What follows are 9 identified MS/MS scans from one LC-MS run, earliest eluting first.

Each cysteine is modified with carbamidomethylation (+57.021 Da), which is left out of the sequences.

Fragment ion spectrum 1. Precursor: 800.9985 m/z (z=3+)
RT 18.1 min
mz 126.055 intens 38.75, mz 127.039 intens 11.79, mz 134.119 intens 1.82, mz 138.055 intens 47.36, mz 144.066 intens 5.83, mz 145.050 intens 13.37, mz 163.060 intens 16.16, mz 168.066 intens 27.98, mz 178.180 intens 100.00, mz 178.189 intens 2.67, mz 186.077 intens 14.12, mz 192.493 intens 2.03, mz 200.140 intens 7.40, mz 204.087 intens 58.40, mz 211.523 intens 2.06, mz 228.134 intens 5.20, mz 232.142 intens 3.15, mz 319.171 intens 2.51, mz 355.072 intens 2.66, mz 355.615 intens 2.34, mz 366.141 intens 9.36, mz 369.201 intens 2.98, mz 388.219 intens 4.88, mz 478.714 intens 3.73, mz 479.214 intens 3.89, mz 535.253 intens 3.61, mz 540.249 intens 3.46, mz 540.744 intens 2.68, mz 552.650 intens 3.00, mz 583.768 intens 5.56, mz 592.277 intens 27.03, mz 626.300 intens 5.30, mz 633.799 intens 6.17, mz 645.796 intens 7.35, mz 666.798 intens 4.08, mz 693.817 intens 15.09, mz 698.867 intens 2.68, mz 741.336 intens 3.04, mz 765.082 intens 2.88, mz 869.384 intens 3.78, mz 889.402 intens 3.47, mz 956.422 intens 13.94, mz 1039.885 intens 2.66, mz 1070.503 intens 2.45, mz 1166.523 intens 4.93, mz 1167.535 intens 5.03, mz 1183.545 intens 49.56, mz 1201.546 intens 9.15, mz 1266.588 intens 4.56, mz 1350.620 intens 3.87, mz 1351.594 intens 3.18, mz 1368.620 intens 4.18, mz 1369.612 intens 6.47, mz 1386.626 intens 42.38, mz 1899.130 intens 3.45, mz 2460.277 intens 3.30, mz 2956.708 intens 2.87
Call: N(HexNAc2Hex5)LSQDQEHGR selected as M+1 - very likely
Species: Homo sapiens | Order not shown by the fragments: Q6-E7, G9-R10
Peak annotations: 138.06 HexNAc fragment oxonium, 144.07 HexNAc fragment oxonium, 168.07 HexNAc-2H2O oxonium, 186.08 HexNAc-H2O oxonium, 200.14 a(2), 204.09 HexNAc oxonium, 228.13 b(2), 232.14 y(2), 366.14 HexHexNAc oxonium, 369.20 y(3), 478.71 y(8)++, 479.21 y(8)++ isotope, 535.25 y(9)++, 540.25 b(5)-H2O, 592.28 Y0++, 626.30 y(5), 693.82 Y1++, 741.34 y(6), 869.38 y(7), 956.42 y(8), 1183.55 Y0, 1386.63 Y1

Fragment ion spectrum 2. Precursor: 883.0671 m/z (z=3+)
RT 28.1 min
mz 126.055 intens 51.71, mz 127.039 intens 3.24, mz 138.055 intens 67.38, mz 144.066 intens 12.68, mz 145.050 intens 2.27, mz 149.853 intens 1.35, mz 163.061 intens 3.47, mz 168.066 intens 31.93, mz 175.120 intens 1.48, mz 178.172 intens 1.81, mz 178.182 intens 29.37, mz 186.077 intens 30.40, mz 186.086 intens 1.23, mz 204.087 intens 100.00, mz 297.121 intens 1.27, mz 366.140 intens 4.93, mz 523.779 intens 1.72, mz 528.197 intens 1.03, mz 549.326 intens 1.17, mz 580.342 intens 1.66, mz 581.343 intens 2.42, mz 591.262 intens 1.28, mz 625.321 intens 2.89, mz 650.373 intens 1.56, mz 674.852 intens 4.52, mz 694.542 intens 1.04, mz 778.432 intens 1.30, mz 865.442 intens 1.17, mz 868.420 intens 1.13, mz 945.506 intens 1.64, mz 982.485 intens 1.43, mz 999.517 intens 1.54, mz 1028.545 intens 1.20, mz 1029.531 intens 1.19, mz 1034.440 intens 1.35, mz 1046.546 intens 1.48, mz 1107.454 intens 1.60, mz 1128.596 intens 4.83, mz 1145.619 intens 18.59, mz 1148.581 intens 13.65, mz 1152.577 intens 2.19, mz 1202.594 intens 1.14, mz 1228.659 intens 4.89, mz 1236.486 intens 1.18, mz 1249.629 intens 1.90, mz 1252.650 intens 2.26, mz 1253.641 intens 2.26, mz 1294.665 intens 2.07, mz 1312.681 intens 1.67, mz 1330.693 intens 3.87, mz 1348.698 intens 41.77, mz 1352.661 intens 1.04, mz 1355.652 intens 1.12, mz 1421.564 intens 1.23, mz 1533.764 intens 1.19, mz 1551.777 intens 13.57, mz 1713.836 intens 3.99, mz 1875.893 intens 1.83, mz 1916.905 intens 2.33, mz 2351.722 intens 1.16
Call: VPGN(HexNAc5Hex3)QTSTTLK - very likely
Order not shown by the fragments: P2-N4, S7-L10
Peak annotations: 138.06 HexNAc fragment oxonium, 144.07 HexNAc fragment oxonium, 168.07 HexNAc-2H2O oxonium, 186.08 HexNAc-H2O oxonium, 204.09 HexNAc oxonium, 366.14 HexHexNAc oxonium, 523.78 y(10)++, 528.20 Hex2HexNAc oxonium, 549.33 y(5), 650.37 y(6), 674.85 Y1++, 778.43 y(7), 868.42 b(9)-H2O, 982.49 b(10)-NH3, 999.52 b(10), 1028.55 y(10)-H2O, 1029.53 y(10)-NH3, 1046.55 y(10), 1145.62 Y0, 1348.70 Y1, 1551.78 Y2, 1713.84 Y3, 1875.89 Y4

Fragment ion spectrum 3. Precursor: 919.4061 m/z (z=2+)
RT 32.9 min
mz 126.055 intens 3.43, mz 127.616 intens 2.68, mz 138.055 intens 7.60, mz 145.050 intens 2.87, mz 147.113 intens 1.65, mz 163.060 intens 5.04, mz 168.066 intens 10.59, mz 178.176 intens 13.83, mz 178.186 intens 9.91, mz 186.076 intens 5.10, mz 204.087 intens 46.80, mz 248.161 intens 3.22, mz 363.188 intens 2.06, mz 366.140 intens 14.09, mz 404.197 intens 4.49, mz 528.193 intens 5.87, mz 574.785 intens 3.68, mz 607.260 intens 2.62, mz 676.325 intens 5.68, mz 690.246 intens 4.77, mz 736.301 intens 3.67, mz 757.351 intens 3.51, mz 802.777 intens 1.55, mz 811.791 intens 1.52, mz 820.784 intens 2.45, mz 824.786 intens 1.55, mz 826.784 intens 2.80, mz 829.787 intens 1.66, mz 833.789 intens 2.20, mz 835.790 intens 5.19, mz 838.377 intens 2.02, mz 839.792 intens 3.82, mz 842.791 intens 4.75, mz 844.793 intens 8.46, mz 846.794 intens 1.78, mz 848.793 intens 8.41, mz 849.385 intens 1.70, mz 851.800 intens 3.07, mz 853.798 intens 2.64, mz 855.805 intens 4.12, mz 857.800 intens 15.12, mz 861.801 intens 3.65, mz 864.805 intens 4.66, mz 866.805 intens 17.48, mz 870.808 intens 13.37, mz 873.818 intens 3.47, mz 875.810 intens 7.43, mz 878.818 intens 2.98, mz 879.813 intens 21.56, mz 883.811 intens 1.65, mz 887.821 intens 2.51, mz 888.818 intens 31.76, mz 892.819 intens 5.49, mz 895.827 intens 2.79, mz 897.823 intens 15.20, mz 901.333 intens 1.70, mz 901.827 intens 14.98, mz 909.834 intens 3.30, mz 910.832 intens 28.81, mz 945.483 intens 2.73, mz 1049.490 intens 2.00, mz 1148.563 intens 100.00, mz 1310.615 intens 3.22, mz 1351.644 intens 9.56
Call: GGN(HexNAc2Hex3)VTLPCK - very likely
Order not shown by the fragments: G1-L6, P7-C8
Peak annotations: 138.06 HexNAc fragment oxonium, 147.11 y(1), 168.07 HexNAc-2H2O oxonium, 186.08 HexNAc-H2O oxonium, 204.09 HexNAc oxonium, 366.14 HexHexNAc oxonium, 404.20 y(3), 528.19 Hex2HexNAc oxonium, 574.79 Y1++, 676.33 Y2++, 757.35 Y3++, 838.38 Y4++, 945.48 Y0, 1148.56 Y1, 1351.64 Y2

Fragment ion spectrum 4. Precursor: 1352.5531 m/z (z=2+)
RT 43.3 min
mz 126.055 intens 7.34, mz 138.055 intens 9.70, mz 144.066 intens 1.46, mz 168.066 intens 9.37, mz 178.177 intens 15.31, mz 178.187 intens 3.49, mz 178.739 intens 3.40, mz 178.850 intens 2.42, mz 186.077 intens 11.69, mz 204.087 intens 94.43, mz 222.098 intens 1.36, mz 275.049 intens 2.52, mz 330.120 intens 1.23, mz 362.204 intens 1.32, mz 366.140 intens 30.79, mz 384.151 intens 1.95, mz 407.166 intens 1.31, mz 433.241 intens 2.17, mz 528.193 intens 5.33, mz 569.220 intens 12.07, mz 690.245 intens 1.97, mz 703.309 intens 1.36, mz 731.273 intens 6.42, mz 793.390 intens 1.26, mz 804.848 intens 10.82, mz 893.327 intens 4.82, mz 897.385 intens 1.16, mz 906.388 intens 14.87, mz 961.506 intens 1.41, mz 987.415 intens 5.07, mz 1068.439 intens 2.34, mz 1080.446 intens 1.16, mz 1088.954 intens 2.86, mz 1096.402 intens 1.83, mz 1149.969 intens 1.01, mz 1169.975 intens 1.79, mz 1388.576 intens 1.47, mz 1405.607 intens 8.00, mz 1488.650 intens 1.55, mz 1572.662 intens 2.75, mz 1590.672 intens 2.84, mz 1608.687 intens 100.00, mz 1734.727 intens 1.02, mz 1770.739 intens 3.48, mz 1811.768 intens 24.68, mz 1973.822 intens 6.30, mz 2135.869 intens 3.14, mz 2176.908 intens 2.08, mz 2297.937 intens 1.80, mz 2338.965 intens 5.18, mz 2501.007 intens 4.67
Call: DYGN(HexNAc4Hex3)YTCVATNK - very likely
Order not shown by the fragments: D1-Y5, T6-V8, T10-K12
Peak annotations: 138.06 HexNAc fragment oxonium, 144.07 HexNAc fragment oxonium, 168.07 HexNAc-2H2O oxonium, 186.08 HexNAc-H2O oxonium, 204.09 HexNAc oxonium, 362.20 y(3), 366.14 HexHexNAc oxonium, 433.24 y(4), 528.19 Hex2HexNAc oxonium, 703.31 Y0++, 793.39 y(7), 804.85 Y1++, 906.39 Y2++, 987.42 Y3++, 1068.44 Y4++, 1405.61 Y0, 1608.69 Y1, 1811.77 Y2, 1973.82 Y3, 2135.87 Y4, 2297.94 Y5

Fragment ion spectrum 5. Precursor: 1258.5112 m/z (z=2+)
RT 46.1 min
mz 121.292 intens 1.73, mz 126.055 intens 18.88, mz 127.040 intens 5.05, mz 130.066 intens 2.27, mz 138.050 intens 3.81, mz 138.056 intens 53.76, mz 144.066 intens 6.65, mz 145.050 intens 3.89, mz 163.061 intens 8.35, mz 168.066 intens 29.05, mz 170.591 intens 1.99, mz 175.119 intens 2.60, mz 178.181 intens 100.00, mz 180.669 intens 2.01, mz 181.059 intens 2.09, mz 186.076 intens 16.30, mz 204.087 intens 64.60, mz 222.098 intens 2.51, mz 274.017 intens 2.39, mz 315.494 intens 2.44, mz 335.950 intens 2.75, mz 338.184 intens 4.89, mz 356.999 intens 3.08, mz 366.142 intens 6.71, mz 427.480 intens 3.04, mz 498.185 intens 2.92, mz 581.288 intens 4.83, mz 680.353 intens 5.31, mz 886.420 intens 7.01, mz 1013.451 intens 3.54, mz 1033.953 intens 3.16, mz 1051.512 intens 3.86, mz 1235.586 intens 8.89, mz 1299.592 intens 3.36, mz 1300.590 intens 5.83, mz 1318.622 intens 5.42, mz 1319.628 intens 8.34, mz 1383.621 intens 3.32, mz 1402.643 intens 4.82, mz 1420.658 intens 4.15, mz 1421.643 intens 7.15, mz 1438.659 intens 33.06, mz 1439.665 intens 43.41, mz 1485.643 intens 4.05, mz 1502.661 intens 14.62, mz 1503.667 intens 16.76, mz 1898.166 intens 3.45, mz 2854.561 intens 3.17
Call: N(HexNAc2Hex5)ATGM(ox)EVGWYR - very likely
Order not shown by the fragments: N1-T3, G4-E6, G8-W9
Peak annotations: 138.06 HexNAc fragment oxonium, 144.07 HexNAc fragment oxonium, 168.07 HexNAc-2H2O oxonium, 175.12 y(1), 186.08 HexNAc-H2O oxonium, 204.09 HexNAc oxonium, 338.18 y(2), 366.14 HexHexNAc oxonium, 581.29 y(4), 680.35 y(5), 1013.45 y(8), 1299.59 Y0, 1502.66 Y1, 1503.67 Y1 isotope

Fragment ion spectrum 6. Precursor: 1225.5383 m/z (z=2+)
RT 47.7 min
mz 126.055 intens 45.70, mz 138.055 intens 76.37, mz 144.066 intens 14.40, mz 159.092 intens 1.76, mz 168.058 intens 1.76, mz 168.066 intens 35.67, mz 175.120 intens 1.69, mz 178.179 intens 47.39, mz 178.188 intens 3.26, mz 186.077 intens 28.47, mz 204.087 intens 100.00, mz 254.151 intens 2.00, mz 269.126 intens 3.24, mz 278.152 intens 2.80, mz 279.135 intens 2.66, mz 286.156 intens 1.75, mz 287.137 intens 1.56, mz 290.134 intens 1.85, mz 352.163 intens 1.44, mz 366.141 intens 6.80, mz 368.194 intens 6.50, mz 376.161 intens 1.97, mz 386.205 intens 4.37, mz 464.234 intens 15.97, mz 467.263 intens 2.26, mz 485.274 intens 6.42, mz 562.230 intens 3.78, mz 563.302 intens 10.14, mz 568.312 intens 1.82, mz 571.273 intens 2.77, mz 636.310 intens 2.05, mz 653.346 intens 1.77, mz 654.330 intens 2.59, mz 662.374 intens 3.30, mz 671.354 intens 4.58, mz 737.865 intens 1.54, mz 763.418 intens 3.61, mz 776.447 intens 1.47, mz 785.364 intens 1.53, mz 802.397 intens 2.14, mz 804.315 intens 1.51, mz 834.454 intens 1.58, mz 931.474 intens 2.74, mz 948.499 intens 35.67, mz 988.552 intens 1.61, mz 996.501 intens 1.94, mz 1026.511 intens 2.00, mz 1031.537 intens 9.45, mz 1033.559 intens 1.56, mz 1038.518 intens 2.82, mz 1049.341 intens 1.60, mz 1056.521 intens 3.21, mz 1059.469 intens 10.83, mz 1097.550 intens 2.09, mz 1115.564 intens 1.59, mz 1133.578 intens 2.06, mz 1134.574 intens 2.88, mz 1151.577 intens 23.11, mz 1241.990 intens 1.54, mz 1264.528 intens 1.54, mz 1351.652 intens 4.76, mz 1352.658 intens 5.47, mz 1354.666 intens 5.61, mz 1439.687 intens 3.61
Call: N(HexNAc5Hex3)ATVVWMK - very likely
Order not shown by the fragments: none
Peak annotations: 138.06 HexNAc fragment oxonium, 144.07 HexNAc fragment oxonium, 159.09 imm W, 168.07 HexNAc-2H2O oxonium, 186.08 HexNAc-H2O oxonium, 204.09 HexNAc oxonium, 269.13 b(3)-H2O, 278.15 y(2), 286.16 int. VW, 287.14 b(3), 366.14 HexHexNAc oxonium, 368.19 b(4)-H2O, 386.21 b(4), 464.23 y(3), 467.26 b(5)-H2O, 485.27 b(5), 563.30 y(4), 653.35 b(6)-H2O, 654.33 b(6)-NH3, 662.37 y(5), 671.35 b(6), 763.42 y(6), 785.36 b(7)-NH3, 802.40 b(7), 834.45 y(7), 948.50 Y0, 1151.58 Y1, 1354.67 Y2

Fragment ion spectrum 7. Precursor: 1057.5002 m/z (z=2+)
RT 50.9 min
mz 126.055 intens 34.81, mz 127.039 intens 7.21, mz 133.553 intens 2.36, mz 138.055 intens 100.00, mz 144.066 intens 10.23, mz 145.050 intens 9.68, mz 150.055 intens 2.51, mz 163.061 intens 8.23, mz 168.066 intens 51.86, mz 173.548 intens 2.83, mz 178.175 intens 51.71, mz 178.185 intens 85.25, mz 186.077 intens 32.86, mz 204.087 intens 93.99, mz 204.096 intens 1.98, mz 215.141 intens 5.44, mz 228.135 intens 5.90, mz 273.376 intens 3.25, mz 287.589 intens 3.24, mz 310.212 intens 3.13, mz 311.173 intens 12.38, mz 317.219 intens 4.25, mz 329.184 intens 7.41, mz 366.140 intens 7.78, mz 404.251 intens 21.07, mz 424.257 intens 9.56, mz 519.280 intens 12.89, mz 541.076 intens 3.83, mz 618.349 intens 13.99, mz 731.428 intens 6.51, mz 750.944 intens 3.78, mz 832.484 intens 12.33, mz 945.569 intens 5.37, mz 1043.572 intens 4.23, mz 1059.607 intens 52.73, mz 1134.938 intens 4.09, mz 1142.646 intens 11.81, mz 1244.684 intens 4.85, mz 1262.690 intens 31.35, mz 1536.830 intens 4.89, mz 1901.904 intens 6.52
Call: NLTIVDSGLK carrying about 1054 Da of N-glycan of unsettled composition - very likely
Peak annotations: 138.06 HexNAc fragment oxonium, 144.07 HexNAc fragment oxonium, 168.07 HexNAc-2H2O oxonium, 186.08 HexNAc-H2O oxonium, 204.09 HexNAc oxonium, 215.14 int. LT, 228.14 b(2), 311.17 b(3)-H2O, 317.22 y(3), 329.18 b(3), 366.14 HexHexNAc oxonium, 404.25 y(4), 424.26 b(4)-H2O, 519.28 y(5), 618.35 y(6), 731.43 y(7), 832.48 y(8), 945.57 y(9), 1059.61 Y0, 1262.69 Y1

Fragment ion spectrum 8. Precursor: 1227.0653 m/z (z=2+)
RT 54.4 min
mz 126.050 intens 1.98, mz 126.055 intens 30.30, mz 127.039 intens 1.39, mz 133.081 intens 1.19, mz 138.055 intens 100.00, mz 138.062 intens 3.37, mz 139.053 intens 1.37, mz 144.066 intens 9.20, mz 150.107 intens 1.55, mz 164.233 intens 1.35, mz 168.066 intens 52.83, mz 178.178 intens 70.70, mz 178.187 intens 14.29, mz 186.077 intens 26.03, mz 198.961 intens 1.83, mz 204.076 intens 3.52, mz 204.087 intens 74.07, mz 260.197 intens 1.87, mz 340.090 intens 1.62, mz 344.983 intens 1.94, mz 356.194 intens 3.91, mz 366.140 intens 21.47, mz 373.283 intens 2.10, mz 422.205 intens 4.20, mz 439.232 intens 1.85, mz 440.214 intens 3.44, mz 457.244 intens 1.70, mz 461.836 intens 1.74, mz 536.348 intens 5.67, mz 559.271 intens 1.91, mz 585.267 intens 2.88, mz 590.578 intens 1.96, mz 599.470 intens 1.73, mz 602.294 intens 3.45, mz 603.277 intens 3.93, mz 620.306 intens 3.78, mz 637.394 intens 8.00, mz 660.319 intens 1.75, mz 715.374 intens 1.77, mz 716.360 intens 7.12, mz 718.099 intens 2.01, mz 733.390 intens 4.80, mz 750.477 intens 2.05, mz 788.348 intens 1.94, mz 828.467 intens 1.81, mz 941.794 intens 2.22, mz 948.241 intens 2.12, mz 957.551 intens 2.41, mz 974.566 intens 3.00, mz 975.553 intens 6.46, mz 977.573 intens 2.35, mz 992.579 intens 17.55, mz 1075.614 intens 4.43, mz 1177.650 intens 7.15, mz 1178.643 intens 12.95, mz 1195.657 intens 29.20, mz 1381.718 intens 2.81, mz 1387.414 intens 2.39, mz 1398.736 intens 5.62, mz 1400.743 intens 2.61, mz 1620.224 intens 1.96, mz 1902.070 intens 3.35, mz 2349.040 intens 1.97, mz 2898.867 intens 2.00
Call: QN(HexNAc4Hex4)ITYLLK - very likely
Order not shown by the fragments: Q1-N2, L7-K8
Peak annotations: 138.06 HexNAc fragment oxonium, 144.07 HexNAc fragment oxonium, 168.07 HexNAc-2H2O oxonium, 186.08 HexNAc-H2O oxonium, 204.09 HexNAc oxonium, 260.20 y(2), 356.19 b(3), 366.14 HexHexNAc oxonium, 373.28 y(3), 439.23 b(4)-H2O, 440.21 b(4)-NH3, 457.24 b(4), 536.35 y(4), 602.29 b(5)-H2O, 603.28 b(5)-NH3, 620.31 b(5), 637.39 y(5), 715.37 b(6)-H2O, 716.36 b(6)-NH3, 733.39 b(6), 750.48 y(6), 828.47 b(7)-H2O, 992.58 Y0, 1195.66 Y1, 1398.74 Y2

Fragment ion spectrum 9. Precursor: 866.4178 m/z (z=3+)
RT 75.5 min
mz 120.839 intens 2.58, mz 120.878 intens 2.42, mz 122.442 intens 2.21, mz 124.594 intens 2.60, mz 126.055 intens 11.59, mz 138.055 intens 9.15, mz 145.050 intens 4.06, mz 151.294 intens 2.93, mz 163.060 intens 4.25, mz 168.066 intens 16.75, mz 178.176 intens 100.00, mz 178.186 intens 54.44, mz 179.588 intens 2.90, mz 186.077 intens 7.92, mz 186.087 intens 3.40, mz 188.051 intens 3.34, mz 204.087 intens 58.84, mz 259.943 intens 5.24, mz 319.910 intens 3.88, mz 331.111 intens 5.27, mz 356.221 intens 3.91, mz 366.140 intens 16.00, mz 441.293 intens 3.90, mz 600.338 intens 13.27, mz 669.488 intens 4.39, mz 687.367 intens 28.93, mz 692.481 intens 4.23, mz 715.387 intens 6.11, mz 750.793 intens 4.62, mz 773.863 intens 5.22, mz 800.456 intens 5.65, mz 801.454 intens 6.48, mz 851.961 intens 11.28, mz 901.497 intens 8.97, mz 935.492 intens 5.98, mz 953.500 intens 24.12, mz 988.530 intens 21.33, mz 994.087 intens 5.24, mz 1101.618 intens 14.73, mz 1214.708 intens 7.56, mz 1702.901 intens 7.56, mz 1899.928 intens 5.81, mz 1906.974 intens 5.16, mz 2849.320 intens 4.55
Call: N(HexNAc2Hex3)CTLLLSTLSPELGGK selected as M+2 - very likely
Species: Mus musculus | Order not shown by the fragments: N1-L4, P11-K16
Peak annotations: 138.06 HexNAc fragment oxonium, 168.07 HexNAc-2H2O oxonium, 186.08 HexNAc-H2O oxonium, 204.09 HexNAc oxonium, 366.14 HexHexNAc oxonium, 600.34 y(6), 687.37 y(7), 715.39 b(6), 800.46 y(8), 801.45 y(8) isotope, 851.96 Y0++, 901.50 y(9), 953.50 Y1++, 988.53 y(10), 1101.62 y(11), 1214.71 y(12), 1702.90 Y0

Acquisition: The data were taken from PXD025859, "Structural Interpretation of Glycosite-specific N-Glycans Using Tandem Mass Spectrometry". Conditions of this sample: organism: Mus musculus; material: brain; treatment: fucosidase. The sample was digested using trypsin. Acquisition details: instrument Orbitrap Fusion Lumos, fragmentation HCD.